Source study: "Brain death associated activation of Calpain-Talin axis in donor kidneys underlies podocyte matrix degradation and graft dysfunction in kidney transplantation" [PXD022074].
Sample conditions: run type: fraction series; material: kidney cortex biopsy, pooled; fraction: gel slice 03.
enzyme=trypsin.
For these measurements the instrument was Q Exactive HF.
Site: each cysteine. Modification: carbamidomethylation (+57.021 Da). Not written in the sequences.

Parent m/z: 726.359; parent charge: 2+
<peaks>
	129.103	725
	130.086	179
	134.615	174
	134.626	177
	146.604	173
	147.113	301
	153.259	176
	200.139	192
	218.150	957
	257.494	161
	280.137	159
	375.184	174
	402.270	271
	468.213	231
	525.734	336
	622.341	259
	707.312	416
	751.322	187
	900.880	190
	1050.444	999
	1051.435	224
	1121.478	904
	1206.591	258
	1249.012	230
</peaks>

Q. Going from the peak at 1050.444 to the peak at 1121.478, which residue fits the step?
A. The match is alanine (A): gap 71.034, residue mass 71.037.

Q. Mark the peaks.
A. 147.113 -> y1 | 218.150 -> y2 | 402.270 -> y4 | 707.312 -> b6 | 468.213 -> b8^2 | 1050.444 -> b9 | 525.734 -> b9^2 | 1121.478 -> b10 | 129.103 -> y1-H2O | 130.086 -> y1-NH3 | 200.139 -> y2-H2O

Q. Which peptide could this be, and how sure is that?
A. SGRQYDIDDAIAK
Confidence in the match: 99%

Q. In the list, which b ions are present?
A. b6, b8, b9 and b10.